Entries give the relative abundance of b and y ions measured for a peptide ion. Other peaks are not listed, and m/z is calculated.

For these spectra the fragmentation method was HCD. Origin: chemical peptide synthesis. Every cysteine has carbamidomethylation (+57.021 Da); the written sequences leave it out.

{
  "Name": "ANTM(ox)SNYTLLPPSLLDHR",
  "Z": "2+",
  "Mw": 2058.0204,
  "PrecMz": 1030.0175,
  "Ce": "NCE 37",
  "peak_list": [[175.119, 17, "y1"], [186.087, 3, "b2"], [287.135, 6, "b3"], [312.178, 100, "y2"], [427.205, 3, "y3"], [540.289, 2, "y4"], [740.405, 4, "y6"], [837.458, 9, "y7"], [934.510, 84, "y8"], [1047.595, 16, "y9"], [1160.679, 9, "y10"], [1261.726, 11, "y11"], [1424.790, 5, "y12"], [1625.865, 2, "y14"]]
}

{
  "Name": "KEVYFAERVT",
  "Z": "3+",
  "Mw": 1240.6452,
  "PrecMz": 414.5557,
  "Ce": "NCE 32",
  "peak_list": [[120.066, 68, "y1"], [258.145, 40, "b2"], [357.213, 37, "b3"], [375.235, 26, "y3"], [504.278, 100, "y4"], [520.277, 71, "b4"], [575.315, 68, "y5"], [667.345, 23, "b5"], [722.383, 29, "y6"]]
}

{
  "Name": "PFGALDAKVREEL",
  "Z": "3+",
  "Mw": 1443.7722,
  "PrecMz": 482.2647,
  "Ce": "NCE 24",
  "peak_list": [[132.102, 3, "y1"], [245.128, 13, "b2"], [261.145, 1, "y2"], [302.150, 3, "b3"], [373.187, 4, "b4"], [387.229, 5, "y6 2+"], [400.719, 1, "b8 2+"], [422.748, 100, "y7 2+"], [450.253, 1, "b9 2+"], [480.261, 3, "y8 2+"], [486.271, 3, "b5"], [528.303, 1, "b10 2+"], [536.803, 3, "y9 2+"], [546.288, 3, "y4"], [572.322, 3, "y10 2+"], [592.825, 1, "b11 2+"], [600.833, 71, "y11 2+"], [645.357, 13, "y5"], [657.346, 2, "b12 2+"], [672.335, 1, "b7"], [674.367, 58, "y12 2+"], [773.452, 2, "y6"], [800.430, 1, "b8"], [844.489, 2, "y7"], [959.516, 1, "y8"], [1072.600, 1, "y9"], [1143.637, 1, "y10"]]
}

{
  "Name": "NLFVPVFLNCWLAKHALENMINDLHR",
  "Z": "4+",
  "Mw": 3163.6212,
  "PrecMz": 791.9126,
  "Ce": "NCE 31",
  "peak_list": [[175.119, 8, "y1"], [228.134, 31, "b2"], [300.157, 1, "y7 3+"], [312.178, 1, "y2"], [375.203, 52, "b3"], [425.262, 7, "y3"], [474.271, 7, "b4"], [540.289, 2, "y4"], [571.324, 3, "b5"], [654.332, 9, "y5"], [675.369, 3, "b17 3+"], [731.865, 6, "y12 2+"], [767.416, 7, "y6"], [795.912, 2, "y13 2+"], [831.431, 5, "y14 2+"], [832.419, 15, "y20 3+"], [865.442, 5, "y21 3+"], [887.973, 3, "y15 2+"], [897.793, 76, "y22 3+"], [898.456, 100, "y7"], [920.490, 2, "b15 2+"], [930.816, 9, "y23 3+"], [979.839, 2, "y24 3+"], [981.012, 4, "y16 2+"], [1012.499, 6, "y8"], [1061.028, 4, "y17 2+"], [1118.049, 9, "y18 2+"], [1141.542, 6, "y9"], [1174.591, 7, "y19 2+"], [1248.125, 9, "y20 2+"], [1254.626, 4, "y10"], [1297.660, 3, "y21 2+"], [1325.663, 4, "y11"], [1346.186, 7, "y22 2+"], [1462.722, 2, "y12"]]
}

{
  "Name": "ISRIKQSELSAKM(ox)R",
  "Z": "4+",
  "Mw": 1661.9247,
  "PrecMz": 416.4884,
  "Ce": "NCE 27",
  "peak_list": [[175.119, 9, "y1"], [201.123, 2, "b2"], [261.147, 2, "y4 2+"], [299.705, 2, "b5 2+"], [304.663, 5, "y5 2+"], [322.154, 3, "y2"], [355.850, 3, "y9 3+"], [357.224, 3, "b3"], [361.205, 9, "y6 2+"], [363.735, 7, "b6 2+"], [398.548, 3, "y10 3+"], [425.726, 3, "y7 2+"], [450.249, 4, "y3"], [469.242, 17, "y8 2+"], [471.772, 6, "b8 2+"], [488.277, 6, "y12 3+"], [517.287, 100, "y13 3+"], [521.286, 5, "y4"], [528.314, 3, "b9 2+"], [533.271, 8, "y9 2+"], [598.404, 9, "b5"], [607.349, 2, "b11 2+"], [608.318, 8, "y5"], [721.403, 2, "y6"]]
}

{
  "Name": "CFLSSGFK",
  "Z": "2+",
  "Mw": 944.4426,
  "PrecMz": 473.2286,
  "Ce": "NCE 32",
  "peak_list": [[147.113, 23, "y1"], [294.181, 15, "y2"], [308.106, 32, "b2"], [351.203, 15, "y3"], [421.190, 10, "b3"], [438.235, 26, "y4"], [508.222, 1, "b4"], [525.267, 75, "y5"], [638.351, 100, "y6"], [785.419, 28, "y7"]]
}

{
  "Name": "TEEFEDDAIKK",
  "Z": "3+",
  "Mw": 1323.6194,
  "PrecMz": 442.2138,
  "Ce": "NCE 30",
  "peak_list": [[147.113, 83, "y1"], [230.168, 11, "y4 2+"], [231.098, 100, "b2"], [275.208, 64, "y2"], [287.682, 10, "y5 2+"], [345.195, 13, "y6 2+"], [360.140, 22, "b3"], [388.292, 20, "y3"], [459.329, 35, "y4"], [483.251, 63, "y8 2+"], [547.772, 22, "y9 2+"], [574.356, 39, "y5"], [612.293, 13, "y10 2+"], [689.383, 68, "y6"], [818.425, 61, "y7"], [965.494, 25, "y8"]]
}